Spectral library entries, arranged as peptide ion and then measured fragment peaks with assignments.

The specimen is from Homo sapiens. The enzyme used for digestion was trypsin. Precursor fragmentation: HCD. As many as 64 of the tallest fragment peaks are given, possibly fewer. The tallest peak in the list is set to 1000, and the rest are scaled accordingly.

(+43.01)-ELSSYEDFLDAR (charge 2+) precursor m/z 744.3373
173.056 <1000> [b1]
246.156 <815> [y2]
175.119 <594> [y1]
136.076 <402> [imm(Y)]
865.405 <399> [y7]
102.055 <375> [imm(E)]
286.140 <339> [b2]
621.335 <326> [y5]
265.118 <274> [int. YE-CO]
1028.470 <260> [y8]
145.061 <227> [a1]
120.081 <195> [imm(F)]
357.177 <192>
1115.503 <190> [y9]
736.364 <186> [y6]
147.113 <180>
1202.538 <180> [y10]
980.461 <178>
187.107 <166>
293.113 <135> [int. YE]
215.139 <134>
130.086 <125>
166.742 <124>
299.099 <123>
344.155 <118> [y3-NH3]
243.133 <116>
317.109 <111>
1059.565 <111>
230.077 <108>
1081.512 <101>
617.917 <101>
245.077 <100> [int. ED]
361.182 <97> [y3]
173.129 <96>
129.102 <93>
923.415 <88>
1289.562 <86>
706.101 <85>
1167.175 <84>
391.663 <83>
954.095 <83>
548.756 <81>
1155.793 <79>
122.623 <79>
402.880 <78>
856.620 <78>
933.463 <78>
304.582 <77>
801.451 <77>
209.843 <76>
134.925 <75>
584.733 <75>
1485.500 <74>
452.781 <74>
206.837 <74>
702.896 <73>
194.030 <73>
1061.255 <73>
1251.947 <73>
615.017 <73>
167.011 <72>
572.157 <72>
382.444 <71>
456.880 <71>
Match confidence: 0.99

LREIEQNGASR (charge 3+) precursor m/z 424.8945
390.210 <1000> [y4]
641.362 <745> [b5]
504.253 <736> [y5]
512.321 <687> [b4]
262.151 <611> [y2]
399.236 <601> [b3]
175.119 <500> [y1]
129.103 <376>
487.227 <350> [y5-NH3]
484.325 <341> [a4]
371.242 <328> [a3]
615.286 <314> [y6-NH3]
480.269 <307>
709.289 <284>
110.072 <271>
333.189 <262> [y3]
769.421 <260> [b6]
613.368 <256> [a5]
598.259 <252>
253.166 <220> [b2-NH3]
147.113 <214>
201.124 <205>
586.295 <191>
129.066 <186> [int. GA]
553.265 <182>
622.343 <177>
245.125 <174> [y2-NH3]
658.391 <171>
270.193 <158> [b2]
240.098 <151> [int. EQ-H2O]
136.076 <150>
632.312 <139> [y6]
341.219 <137>
726.314 <127>
309.119 <124>
130.050 <122>
130.087 <122>
158.093 <121> [y1-NH3]
226.083 <120>
197.129 <114>
173.129 <113>
116.071 <111>
282.144 <111>
258.157 <98>
189.087 <97>
420.153 <95>
727.303 <85>
161.092 <85>
469.212 <80>
578.229 <80>
416.264 <79>
382.209 <79> [b3-NH3]
181.062 <74>
258.110 <74> [int. EQ]
243.109 <73> [int. QN]
640.383 <73>
143.082 <71>
169.134 <68>
112.087 <66> [imm(R-NH3)]
183.113 <66>
115.087 <64>
244.166 <64>
120.081 <62>
337.114 <61>
Match confidence: 0.99